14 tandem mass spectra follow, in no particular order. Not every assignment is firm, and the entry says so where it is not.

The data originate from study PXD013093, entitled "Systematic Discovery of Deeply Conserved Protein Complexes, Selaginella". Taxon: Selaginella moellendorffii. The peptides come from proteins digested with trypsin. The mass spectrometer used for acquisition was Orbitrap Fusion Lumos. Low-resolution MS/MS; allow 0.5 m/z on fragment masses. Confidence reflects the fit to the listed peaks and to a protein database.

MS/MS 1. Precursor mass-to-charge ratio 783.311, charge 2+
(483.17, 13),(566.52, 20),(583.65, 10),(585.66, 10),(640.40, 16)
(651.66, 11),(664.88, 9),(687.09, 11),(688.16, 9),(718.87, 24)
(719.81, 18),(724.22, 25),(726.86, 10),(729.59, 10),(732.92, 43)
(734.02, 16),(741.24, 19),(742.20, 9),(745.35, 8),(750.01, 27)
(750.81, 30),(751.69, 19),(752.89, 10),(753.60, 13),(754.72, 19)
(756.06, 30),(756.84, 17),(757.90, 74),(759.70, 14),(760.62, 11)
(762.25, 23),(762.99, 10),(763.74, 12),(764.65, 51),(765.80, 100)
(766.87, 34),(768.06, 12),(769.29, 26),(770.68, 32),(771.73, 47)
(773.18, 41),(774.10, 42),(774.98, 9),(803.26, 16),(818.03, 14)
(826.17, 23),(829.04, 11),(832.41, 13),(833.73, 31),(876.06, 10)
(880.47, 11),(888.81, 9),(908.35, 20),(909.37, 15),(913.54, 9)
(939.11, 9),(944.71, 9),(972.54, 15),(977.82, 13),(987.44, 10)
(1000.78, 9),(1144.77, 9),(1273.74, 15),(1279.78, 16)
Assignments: 972.54 [y10]; 769.29 [y8-17]; 762.25 [b7-18]; 774.10 [parent-18^2]
Candidate sequences:
1. YEEGDGEGYGGYGGR	possible, 60%
2. other	possible, 40%
Measured neutral mass: 1564.607 Da

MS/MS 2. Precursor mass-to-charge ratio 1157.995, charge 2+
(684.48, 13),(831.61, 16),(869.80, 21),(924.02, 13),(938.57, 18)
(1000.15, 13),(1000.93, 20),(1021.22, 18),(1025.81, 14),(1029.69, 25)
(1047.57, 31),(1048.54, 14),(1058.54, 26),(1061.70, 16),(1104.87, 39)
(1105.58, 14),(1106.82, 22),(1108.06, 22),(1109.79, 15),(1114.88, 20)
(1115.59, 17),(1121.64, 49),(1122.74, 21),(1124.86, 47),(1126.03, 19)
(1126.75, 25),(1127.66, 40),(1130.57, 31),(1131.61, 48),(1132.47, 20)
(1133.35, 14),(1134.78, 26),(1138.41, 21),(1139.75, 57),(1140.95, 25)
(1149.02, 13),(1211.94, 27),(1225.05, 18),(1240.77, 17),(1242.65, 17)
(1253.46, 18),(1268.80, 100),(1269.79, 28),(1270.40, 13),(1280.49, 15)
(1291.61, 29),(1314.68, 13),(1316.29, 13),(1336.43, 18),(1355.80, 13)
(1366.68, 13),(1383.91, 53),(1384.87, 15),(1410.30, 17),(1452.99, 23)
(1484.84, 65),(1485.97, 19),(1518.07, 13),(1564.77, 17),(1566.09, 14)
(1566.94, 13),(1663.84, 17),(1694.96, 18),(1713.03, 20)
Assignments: 1114.88 [y9]; 1211.94 [y10 +P]; 1268.80 [y11 +G]; 1383.91 [y12 +D]; 1484.84 [y13 +T]; 1713.03 [y15 +EV]; 831.61 [b8]; 1047.57 [b10 +TD]; 1104.87 [b11 +G]; 1694.96 [y15-18]; 1029.69 [b10-18]; 1048.54 [b10 isotope]; 1269.79 [y11 isotope]; 1384.87 [y12 isotope]; 1485.97 [y13 isotope]
Candidate sequences:
1. AMSAEIEVTDGPNDEGEM(ox)FTR	possible, 60%
2. other	possible, 40%
Measured neutral mass: 2313.975 Da

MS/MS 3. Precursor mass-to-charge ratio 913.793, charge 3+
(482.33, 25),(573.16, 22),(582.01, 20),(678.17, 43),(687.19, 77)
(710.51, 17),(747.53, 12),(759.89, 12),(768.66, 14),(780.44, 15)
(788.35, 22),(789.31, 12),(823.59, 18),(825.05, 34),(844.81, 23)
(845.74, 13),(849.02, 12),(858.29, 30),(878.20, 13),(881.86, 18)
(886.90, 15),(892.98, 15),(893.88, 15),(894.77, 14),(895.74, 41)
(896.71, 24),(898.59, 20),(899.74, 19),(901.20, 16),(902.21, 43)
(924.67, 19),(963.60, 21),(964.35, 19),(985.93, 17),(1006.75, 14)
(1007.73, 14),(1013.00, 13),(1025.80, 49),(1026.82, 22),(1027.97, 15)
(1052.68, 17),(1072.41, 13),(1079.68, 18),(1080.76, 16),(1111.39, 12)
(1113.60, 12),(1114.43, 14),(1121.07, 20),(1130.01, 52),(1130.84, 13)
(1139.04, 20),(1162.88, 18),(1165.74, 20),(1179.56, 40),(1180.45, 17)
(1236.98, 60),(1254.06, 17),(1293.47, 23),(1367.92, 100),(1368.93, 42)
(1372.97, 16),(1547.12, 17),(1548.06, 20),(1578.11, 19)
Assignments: 482.33 [y4]; 710.51 [y6 +ID]; 823.59 [y7 +I]; 924.67 [y8 +T]; 1025.80 [y9 +T]; 1162.88 [y10 +H]; 582.01 [y10^2]; 1372.97 [y12 +PL]; 687.19 [y12^2]; 788.35 [y14^2 +SD]; 844.81 [y15^2 +L]; 963.60 [y17^2 +TH]; 1179.56 [y20^2 +NW(diox)V]; 1236.98 [y21^2 +D]; 825.05 [y21^3]; 1293.47 [y22^2 +L]; 1052.68 [b9]; 1165.74 [b10 +L]; 1367.92 [b12 +SD]; 1578.11 [b14 +PL]; 858.29 [b15^2 +H]; 1072.41 [b19^2]; 1130.01 [b20^2 +D]; 1254.06 [b22^2 +TF]; 898.59 [b8-17]; 1006.75 [b18-18^2]; 1026.82 [y9 isotope]; 1368.93 [b12 isotope]
Candidate sequences:
1. GPLDNW(diox)VTHLSDPLHTTIIDTFSK	probable, 85%
2. other	unlikely, 15%
Mods: dioxidation on W6
Calculated monoisotopic mass: 2738.3552 Da
Share of listed intensity explained: 57%
Measured neutral mass: 2738.357 Da

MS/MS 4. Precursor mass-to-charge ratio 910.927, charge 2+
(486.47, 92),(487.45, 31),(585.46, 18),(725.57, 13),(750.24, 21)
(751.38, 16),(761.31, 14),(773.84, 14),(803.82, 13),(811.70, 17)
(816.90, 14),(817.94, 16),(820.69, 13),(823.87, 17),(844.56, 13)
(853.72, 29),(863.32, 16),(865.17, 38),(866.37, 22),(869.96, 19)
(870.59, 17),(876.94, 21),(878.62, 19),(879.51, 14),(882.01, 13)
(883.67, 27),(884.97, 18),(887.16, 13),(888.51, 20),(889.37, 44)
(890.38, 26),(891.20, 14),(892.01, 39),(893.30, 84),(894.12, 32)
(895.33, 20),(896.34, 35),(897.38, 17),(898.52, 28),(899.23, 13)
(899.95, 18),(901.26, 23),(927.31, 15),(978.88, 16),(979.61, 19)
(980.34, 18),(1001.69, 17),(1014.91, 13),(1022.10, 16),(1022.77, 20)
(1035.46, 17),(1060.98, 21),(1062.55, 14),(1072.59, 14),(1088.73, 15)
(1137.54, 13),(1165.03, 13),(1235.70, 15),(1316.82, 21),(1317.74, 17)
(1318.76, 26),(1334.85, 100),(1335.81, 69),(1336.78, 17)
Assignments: 486.47 [y4]; 585.46 [y5 +V]; 1001.69 [y9]; 1088.73 [y10 +S]; 1035.46 [b9]; 1235.70 [b11 +EA]; 1334.85 [b12 +V]; 888.51 [b8-18]; 1316.82 [y12-17 or b12-18]; 1335.81 [b12 isotope]
Candidate sequences:
1. DELENMSSEEAVPLTR via the M+1 peak	possible, 40%
2. other	possible, 60%
Measured neutral mass: 1819.839 Da (M+1 peak)

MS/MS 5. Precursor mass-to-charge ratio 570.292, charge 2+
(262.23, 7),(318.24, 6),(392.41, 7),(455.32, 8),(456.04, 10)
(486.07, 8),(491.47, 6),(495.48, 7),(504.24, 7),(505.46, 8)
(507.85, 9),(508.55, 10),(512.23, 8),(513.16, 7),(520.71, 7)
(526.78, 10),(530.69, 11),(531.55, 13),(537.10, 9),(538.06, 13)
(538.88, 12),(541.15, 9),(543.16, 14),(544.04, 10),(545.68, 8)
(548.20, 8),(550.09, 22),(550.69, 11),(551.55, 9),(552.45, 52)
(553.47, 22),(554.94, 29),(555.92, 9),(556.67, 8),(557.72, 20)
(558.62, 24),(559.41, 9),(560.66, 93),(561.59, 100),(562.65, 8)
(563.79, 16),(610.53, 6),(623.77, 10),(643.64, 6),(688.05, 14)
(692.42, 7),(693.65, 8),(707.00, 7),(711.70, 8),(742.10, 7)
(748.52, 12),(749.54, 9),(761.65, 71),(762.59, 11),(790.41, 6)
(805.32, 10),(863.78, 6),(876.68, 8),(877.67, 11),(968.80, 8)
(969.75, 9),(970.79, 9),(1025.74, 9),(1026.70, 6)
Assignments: 392.41 [y4]; 491.47 [y5 +V]; 748.52 [y7 +EQ]; 1025.74 [y10 +GGY]; 560.66 [parent-18^2]; 561.59 [parent-17^2]; 1026.70 [y10 isotope]
Candidate sequences:
1. LGGYEQVTSGK via the M+1 peak	likely, 65%
2. other	unlikely, 35%
Measured neutral mass: 1138.569 Da (M+1 peak)

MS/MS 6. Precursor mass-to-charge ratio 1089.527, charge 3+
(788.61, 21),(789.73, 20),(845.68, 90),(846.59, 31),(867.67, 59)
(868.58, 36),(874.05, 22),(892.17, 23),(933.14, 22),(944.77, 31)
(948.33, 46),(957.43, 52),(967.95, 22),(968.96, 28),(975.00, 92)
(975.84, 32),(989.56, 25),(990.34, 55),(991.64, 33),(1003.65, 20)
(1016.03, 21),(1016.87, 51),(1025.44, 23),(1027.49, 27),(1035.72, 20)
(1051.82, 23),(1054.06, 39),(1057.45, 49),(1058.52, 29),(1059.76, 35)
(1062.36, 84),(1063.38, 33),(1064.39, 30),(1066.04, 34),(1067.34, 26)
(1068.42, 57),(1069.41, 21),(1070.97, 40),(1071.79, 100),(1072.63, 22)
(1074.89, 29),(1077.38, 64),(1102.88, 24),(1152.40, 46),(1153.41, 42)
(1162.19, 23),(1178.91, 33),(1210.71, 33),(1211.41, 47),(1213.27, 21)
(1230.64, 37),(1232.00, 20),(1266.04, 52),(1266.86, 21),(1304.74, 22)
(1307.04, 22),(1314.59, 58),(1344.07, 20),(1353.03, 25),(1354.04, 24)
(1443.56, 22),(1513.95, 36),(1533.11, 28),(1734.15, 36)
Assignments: 788.61 [y7]; 845.68 [y8 +G]; 944.77 [y9 +V]; 1102.88 [y11 +SA]; 1266.04 [y12 +Y]; 1353.03 [y13 +S]; 1734.15 [y17]; 867.67 [y17^2]; 989.56 [y19^2 +ED]; 957.43 [b17^2]; 1210.71 [b22^2]; 846.59 [y8 isotope]; 1266.86 [y12 isotope]; 1354.04 [y13 isotope]
Candidate sequences:
1. EVDPVVHNM(ox)LHEDPGNISYSAVGGLSDQIR via the M+2 peak	likely, 75%
2. EVDPVVHNM(ox)LHEDPGN(deam)ISYSAVGGLSDQIR via the M+1 peak	unlikely, 5%
3. other	unlikely, 20%
Either deamidation, or the instrument picked a heavier isotope.
Protein: AAA+ ATPase domain-containing protein (SELMODRAFT_157152, D8RG14)
Protein positions: 119-148
Measured neutral mass: 3265.559 Da (M+2 peak)

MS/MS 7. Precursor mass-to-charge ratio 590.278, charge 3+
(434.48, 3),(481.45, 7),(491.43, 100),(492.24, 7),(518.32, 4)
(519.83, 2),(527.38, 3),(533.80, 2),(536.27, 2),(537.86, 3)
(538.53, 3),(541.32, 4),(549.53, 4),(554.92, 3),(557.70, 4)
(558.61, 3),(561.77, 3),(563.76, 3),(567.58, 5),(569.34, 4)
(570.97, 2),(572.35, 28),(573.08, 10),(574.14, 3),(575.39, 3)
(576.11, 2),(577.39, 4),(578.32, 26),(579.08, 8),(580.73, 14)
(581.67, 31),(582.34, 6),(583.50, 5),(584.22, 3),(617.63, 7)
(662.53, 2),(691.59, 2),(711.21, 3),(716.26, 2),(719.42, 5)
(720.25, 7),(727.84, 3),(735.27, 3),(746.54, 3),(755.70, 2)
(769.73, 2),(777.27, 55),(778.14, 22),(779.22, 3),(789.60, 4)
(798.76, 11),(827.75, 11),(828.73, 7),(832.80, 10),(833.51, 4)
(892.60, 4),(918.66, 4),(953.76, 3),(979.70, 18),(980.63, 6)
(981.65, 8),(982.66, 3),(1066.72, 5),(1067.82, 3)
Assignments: 581.67 [y10^2]; 827.75 [y15^2]; 573.08 [y10-18^2 or y10-17^2]; 777.27 [b8 or y14^2]
Candidate sequences:
1. LTDGFAGDDNDEKIEK via the M+2 peak	probable, 90%
Mods: none
Calculated monoisotopic mass: 1765.8006 Da
Share of listed intensity explained: 20%
Measured neutral mass: 1767.812 Da (M+2 peak)

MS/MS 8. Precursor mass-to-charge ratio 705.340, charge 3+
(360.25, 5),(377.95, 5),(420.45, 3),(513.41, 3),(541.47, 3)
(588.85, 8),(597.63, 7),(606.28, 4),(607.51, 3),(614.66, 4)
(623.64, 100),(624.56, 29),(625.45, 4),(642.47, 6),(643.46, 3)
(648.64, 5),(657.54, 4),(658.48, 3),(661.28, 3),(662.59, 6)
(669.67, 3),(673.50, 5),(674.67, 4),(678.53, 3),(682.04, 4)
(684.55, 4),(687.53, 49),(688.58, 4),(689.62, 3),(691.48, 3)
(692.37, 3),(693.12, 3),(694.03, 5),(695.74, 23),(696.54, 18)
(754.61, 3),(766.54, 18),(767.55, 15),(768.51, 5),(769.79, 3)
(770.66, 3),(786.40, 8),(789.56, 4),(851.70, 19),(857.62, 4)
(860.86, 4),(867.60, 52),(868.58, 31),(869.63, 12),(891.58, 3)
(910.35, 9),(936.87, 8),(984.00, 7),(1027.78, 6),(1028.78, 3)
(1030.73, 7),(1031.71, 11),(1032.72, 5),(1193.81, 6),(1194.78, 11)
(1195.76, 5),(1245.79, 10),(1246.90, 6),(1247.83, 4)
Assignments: -
Candidate sequences: no peptide assigned
Measured neutral mass: 2112.998 Da

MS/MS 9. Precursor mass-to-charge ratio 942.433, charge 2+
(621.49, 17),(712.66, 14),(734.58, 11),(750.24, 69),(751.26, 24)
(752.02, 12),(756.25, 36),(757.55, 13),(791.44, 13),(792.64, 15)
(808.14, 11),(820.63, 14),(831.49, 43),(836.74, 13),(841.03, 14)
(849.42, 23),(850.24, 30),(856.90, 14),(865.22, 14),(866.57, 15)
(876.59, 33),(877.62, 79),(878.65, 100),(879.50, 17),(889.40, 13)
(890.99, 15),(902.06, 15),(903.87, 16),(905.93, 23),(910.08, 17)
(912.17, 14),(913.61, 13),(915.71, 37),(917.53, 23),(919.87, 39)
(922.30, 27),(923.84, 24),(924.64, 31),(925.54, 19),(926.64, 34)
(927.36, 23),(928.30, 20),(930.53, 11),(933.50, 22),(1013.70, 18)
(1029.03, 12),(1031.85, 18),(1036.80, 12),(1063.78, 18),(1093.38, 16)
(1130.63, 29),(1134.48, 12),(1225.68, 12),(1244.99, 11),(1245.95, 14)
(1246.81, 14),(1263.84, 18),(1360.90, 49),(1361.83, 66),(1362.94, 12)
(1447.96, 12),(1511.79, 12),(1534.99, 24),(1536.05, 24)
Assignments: 621.49 [y5]; 734.58 [y6 +L]; 1360.90 [y12]; 849.42 [y15^2 +YSS]
Candidate sequences:
1. NAYSSPAEDITLSEEEK via the M+1 peak	possible, 50%
2. NAYSSPAEDLTLSEEEK via the M+1 peak	possible, 50%
The sequence fits with Ile and with Leu.
Measured neutral mass: 1882.851 Da (M+1 peak)

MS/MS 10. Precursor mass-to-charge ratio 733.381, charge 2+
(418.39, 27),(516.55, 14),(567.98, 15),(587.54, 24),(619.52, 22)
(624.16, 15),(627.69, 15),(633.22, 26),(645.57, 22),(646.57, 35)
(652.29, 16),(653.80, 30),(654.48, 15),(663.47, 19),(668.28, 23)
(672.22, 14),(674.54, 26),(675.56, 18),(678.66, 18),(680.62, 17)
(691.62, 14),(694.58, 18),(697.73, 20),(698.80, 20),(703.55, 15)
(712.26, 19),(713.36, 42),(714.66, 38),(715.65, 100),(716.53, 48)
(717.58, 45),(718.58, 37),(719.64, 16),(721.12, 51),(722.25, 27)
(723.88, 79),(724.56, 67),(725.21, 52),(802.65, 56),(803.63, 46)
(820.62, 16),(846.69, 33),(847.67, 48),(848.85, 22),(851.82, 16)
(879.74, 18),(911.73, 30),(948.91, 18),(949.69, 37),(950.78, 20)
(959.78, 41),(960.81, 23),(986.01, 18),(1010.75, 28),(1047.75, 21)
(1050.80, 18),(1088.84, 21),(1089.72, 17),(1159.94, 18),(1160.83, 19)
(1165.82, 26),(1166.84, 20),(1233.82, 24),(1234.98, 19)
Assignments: 587.54 [y5]; 674.54 [y6 +S]; 802.65 [y8 +AG]; 949.69 [y9 +F]; 1050.80 [y10 +T]; 1165.82 [y11 +D]; 633.22 [y12^2 +V]; 516.55 [b5]; 663.47 [b6 +F]; 1233.82 [b12]; 645.57 [b6-18]; 723.88 [parent-18^2]; 950.78 [y9 isotope]; 1166.84 [y11 isotope]; 1234.98 [b12 isotope]
Candidate sequences:
1. SLVDTFAGSNQLGR via the M+1 peak	likely, 80%
2. other	unlikely, 20%
Measured neutral mass: 1464.747 Da (M+1 peak)

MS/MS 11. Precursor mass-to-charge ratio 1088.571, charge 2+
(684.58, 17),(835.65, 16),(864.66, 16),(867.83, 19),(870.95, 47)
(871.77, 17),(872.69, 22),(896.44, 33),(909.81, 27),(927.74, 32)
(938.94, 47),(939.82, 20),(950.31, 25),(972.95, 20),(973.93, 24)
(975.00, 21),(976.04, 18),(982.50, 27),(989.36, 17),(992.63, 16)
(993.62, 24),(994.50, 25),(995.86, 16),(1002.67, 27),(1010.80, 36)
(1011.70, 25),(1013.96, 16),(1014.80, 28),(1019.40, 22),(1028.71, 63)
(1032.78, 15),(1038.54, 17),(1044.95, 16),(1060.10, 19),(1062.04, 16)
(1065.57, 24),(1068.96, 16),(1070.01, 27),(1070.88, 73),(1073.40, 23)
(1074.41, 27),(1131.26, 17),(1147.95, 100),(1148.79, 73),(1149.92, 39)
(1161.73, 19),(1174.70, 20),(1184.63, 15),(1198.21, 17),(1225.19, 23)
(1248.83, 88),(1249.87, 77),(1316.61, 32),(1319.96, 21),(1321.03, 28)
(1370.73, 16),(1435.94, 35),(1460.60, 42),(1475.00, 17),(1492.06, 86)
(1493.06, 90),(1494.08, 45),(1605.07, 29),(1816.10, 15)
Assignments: 1147.95 [y10]; 1248.83 [y11 +T]; 1319.96 [y12 +A]; 1492.06 [y14 +GD]; 1605.07 [y15 +L]; 896.44 [y16^2 +W]; 684.58 [b6]; 927.74 [b9 +GDA]; 1028.71 [b10 +T]; 1032.78 [y9-18]; 1010.80 [b10-18]; 1011.70 [b10-18 isotope]; 1148.79 [y10 isotope]; 1249.87 [y11 isotope]; 1493.06 [y14 isotope]
Candidate sequences:
1. ATLVWLGDATPNEFVEAITK via the M+1 peak	possible, 60%
2. ATLVWLGDATPN(deam)EFVEAITK	unlikely, 5%
3. other	unlikely, 35%
Either deamidation, or the instrument picked a heavier isotope.
Measured neutral mass: 2175.127 Da (M+1 peak)

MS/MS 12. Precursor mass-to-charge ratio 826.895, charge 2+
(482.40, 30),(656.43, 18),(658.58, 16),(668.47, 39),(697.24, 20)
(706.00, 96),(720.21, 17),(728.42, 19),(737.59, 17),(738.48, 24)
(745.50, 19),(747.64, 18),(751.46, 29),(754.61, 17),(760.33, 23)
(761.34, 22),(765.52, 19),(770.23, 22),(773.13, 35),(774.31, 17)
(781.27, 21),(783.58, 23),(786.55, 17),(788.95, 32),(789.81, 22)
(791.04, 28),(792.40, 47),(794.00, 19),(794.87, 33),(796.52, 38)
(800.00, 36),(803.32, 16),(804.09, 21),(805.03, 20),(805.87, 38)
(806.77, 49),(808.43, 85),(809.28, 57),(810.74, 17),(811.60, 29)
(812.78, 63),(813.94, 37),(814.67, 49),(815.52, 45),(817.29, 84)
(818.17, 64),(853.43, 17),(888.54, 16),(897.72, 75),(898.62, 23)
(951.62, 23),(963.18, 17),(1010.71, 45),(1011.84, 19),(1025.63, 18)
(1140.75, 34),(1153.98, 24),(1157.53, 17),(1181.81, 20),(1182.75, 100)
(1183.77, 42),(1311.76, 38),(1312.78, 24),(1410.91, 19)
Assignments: 482.40 [y4]; 668.47 [y5 +W]; 796.52 [y6 +Q]; 897.72 [y7 +T]; 1010.71 [y8 +I]; 1182.75 [y10 +N(deam)G]; 1311.76 [y11 +E]; 656.43 [y11^2]; 1410.91 [y12 +V]; 706.00 [y12^2]; 738.48 [b7-18]; 898.62 [y7 isotope]; 1011.84 [y8 isotope]; 1183.77 [y10 isotope]; 1312.78 [y11 isotope]
Candidate sequences:
1. EIVEN(deam)GITQWGYDK	probable, 95%
Mods: deamidation on N5
Calculated monoisotopic mass: 1651.7730 Da
Share of listed intensity explained: 30%
Measured neutral mass: 1651.775 Da

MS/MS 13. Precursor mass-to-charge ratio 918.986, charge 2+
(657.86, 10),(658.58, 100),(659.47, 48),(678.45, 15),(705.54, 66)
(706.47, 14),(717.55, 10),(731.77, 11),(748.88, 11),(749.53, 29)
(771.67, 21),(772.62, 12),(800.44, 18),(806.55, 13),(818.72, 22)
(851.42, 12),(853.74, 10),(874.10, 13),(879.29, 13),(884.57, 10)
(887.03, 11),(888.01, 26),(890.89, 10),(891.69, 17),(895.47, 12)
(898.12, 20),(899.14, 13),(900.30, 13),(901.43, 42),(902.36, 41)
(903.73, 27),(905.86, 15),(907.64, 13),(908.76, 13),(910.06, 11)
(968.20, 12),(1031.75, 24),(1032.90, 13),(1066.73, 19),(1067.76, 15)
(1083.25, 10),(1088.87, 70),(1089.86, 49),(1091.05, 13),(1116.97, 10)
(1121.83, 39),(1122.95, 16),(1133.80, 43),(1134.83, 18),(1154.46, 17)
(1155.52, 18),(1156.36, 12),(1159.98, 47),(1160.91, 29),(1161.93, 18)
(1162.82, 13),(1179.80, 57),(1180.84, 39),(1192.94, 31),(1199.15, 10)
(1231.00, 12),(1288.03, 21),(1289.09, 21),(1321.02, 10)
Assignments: 658.58 [y6]; 771.67 [y7 +I]; 1031.75 [y9 +IF]; 1088.87 [y10 +G]; 1159.98 [y11 +A]; 1231.00 [y12 +A]; 1288.03 [y13 +G]; 678.45 [b6]; 749.53 [b7 +A]; 806.55 [b8 +G]; 1066.73 [b10 +IF]; 1179.80 [b11 +I]; 659.47 [y6 isotope]; 772.62 [y7 isotope]; 1032.90 [y9 isotope]; 1067.76 [b10 isotope]; 1089.86 [y10 isotope]; 1160.91 [y11 isotope]; 1180.84 [b11 isotope]; 1289.09 [y13 isotope]
Candidate sequences:
1. W(diox)AM(ox)LGAAGIFIPEALTK	possible, 40%
2. other	possible, 60%
Measured neutral mass: 1835.957 Da

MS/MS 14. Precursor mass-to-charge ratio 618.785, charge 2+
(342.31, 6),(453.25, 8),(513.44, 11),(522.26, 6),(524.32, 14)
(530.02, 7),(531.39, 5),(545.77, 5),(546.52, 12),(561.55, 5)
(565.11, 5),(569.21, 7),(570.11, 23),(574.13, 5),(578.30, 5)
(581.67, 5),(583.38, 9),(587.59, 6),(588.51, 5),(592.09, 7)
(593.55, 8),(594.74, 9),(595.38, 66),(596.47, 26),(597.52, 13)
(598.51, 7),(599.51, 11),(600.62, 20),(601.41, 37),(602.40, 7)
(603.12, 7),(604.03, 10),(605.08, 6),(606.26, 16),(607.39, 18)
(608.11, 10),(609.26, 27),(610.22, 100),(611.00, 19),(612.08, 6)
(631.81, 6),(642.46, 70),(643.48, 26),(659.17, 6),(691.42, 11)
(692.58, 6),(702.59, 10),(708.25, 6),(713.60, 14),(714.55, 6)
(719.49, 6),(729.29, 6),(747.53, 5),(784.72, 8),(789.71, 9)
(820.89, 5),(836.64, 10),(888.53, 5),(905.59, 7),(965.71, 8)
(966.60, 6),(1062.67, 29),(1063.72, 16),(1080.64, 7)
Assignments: 708.25 [y5]; 836.64 [y6 +Q]; 729.29 [b5-18]
Candidate sequences:
1. RDEQW(diox)SVER	possible, 45%
2. other	possible, 55%
Measured neutral mass: 1235.555 Da